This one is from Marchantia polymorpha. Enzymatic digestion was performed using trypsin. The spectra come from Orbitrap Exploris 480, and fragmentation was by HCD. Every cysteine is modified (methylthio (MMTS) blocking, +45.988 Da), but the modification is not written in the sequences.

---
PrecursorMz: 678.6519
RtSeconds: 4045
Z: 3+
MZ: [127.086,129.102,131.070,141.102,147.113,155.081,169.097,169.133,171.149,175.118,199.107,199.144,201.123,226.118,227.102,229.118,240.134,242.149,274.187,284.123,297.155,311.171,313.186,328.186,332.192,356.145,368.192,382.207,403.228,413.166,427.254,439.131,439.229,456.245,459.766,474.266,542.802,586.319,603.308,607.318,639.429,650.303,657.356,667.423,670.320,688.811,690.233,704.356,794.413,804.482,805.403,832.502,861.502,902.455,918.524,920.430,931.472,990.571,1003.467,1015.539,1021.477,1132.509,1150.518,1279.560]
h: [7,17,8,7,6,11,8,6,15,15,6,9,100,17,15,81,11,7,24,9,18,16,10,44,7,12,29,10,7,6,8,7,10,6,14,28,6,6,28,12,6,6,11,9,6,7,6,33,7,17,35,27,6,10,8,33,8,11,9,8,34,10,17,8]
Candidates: {"DIVVSSGPEETDTTEAEVR": "secure, 99%"}
Modifications: none
Theoretical neutral mass: 2032.9437 Da
Explained intensity: 61%
Bond coverage: 15 of 18
Organism: Marchantia polymorpha
Precursor neutral mass: 2032.934 Da
Residues whose order the peaks leave open: D1-I2, S5-G7
Annotated peaks: int. GP-28 (127.086) | int. GP (155.081) | int. VV-28 (171.149) | y1 (175.118) | int. PE-28 (199.107) | int. VV (199.144) | a2 (201.123) | int. PE (227.102) | b2 (229.118) | y2 (274.187) | int. GPE (284.123) | b3 (328.186) | int. PEE (356.145) | y3 (403.228) | int. GPEE (413.166) | b4 (427.254) | y4 (474.266) | y5 (603.308) | y12(2+) (688.811) | y6 (704.356) | y7 (805.403) | y8 (920.430) | y9-18 (1003.467) | y9 (1021.477) | y10-18 (1132.509) | y10 (1150.518) | y11 (1279.560)